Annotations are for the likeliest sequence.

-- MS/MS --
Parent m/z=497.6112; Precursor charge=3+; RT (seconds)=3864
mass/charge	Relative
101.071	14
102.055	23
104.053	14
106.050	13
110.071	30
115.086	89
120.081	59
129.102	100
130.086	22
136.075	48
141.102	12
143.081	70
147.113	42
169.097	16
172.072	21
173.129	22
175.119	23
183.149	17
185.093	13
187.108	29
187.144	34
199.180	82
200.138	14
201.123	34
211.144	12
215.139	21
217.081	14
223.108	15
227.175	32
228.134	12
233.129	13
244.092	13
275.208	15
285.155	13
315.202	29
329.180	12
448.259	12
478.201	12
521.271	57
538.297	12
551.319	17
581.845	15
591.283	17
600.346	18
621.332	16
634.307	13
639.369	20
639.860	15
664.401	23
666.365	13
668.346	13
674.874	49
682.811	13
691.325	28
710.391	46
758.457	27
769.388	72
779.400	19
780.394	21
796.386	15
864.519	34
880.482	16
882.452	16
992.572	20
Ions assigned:
147.113  y1+ +K
275.208  y2+ +K
551.319  y4+ +FE
664.401  y5+ +L
864.519  y7+ +TV
992.572  y8+ +Q
581.845  y10++ +GL
674.874  y12++ +AN[+0.9840]
710.391  y13++ +A
143.081  b2+ +AA
129.102  y1-H2O+
130.086  y1-NH3+
666.365  y12-NH3++
115.086  a2+
244.092  int. AN[+0.9840]G
329.180  int. QTV
101.071  imm. Q
102.055  imm. E
120.081  imm. F
Peptide: AAAN[+0.9840]GLQTVLFEKK
Confidence: very strong, 98%
Mods: deamidation on N4
Formula: C67H111N17O21
Bonds covered: 9 of 13
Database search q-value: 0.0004
Neutral mass: 1489.812 Da
Stretches of unproven order: A3-N4, G5-L6, T8-V9, F11-E12

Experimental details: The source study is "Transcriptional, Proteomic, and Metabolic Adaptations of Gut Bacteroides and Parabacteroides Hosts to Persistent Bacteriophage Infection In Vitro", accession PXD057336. Digestion of the proteins employed trypsin. Recorded with HCD fragmentation (instrument: Orbitrap Exploris 480).